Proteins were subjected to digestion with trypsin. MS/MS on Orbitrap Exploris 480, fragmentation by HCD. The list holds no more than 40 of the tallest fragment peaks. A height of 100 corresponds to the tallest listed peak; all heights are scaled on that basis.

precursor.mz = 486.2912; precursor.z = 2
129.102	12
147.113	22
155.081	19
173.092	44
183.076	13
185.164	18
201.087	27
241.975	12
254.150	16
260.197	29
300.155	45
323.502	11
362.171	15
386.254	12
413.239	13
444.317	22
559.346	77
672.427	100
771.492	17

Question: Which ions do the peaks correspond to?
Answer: 147.113 y1 +K; 260.197 y2 +L; 444.317 y4 +AL; 559.346 y5 +D; 672.427 y6 +L; 771.492 y7 +V; 386.254 y7^2; 201.087 b2 +EA; 300.155 b3 +V; 413.239 b4 +L; 129.102 y1-H2O; 183.076 b2-H2O; 173.092 a2

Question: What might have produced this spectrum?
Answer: EAVLDALLK
Est. probability: 0.99
Lower-ranked matches: n/a

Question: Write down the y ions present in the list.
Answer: y1, y2, y4, y5, y6 and y7.

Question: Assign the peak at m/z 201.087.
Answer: m/z 201.087 = b2; the first 2 residues (EA), charge 1+.

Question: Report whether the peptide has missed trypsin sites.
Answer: It has none.

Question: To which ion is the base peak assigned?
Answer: That's y6 at m/z 672.427, in other words the last 6 residues (LDALLK), charge 1+.